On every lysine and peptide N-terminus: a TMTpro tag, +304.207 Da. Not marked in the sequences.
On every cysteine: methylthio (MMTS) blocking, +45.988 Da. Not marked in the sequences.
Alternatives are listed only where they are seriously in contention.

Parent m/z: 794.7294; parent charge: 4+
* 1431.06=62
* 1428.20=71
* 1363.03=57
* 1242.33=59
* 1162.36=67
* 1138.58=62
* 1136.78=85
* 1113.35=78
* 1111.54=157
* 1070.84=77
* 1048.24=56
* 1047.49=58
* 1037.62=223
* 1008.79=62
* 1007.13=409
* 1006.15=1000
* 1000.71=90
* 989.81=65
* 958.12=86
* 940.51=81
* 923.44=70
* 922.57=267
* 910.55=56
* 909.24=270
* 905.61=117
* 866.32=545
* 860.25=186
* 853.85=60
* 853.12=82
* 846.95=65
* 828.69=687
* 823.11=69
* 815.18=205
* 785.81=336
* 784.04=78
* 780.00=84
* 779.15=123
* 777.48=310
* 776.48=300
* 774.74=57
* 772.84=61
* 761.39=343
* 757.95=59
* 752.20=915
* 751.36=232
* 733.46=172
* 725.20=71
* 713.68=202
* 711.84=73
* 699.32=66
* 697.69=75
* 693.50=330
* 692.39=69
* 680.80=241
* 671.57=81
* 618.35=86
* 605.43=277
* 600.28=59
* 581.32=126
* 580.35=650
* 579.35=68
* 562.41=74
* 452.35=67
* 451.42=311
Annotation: y1 +K = 451.42, y2 +E = 580.35, y3 +I = 693.50, y5 +QT = 922.57, y6 +D = 1037.62, y7 +V = 1136.78, y12(2+) = 1006.15, y13(3+) +K = 815.18, b3 +VVD = 618.35, b4 +D = 733.46, b8(3+) = 605.43, b10(3+) +LL = 680.80, b12(3+) +VD = 752.20, b14(2+) +QT = 1242.33, b14(3+) = 828.69, b15(3+) +I = 866.32, b16(3+) +E = 909.24, y2-18 = 562.41, y4-18 = 776.48, y4-17 = 777.48, y5-17 = 905.61, y1 13C = 452.35, y2 13C = 581.32, y5 13C = 923.44
Possible sequences:
1) VVDDKTKDLLVDQTIEK	0.99
Calculated mass: 3174.8858 Da | Mass error: +0.9 ppm | Explained intensity: 64% | Source protein: Numb-like protein (NUMBL, Q9Y6R0) | Protein positions: 127-143 | Order taken from the database: V1-D3, T6-D8, Q13-T14

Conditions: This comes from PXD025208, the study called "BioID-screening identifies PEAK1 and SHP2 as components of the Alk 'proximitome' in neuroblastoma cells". Source organism: Homo sapiens. The sample: strain: neuroblastoma cell line expressing inducible ALK-BirA*; material: cells; extract: streptavidin pull-down of biotinylated proteins. Cleavage enzyme: trypsin. Instrument: Orbitrap Fusion Lumos, CID. MS2 resolution: low (0.5 m/z tolerance).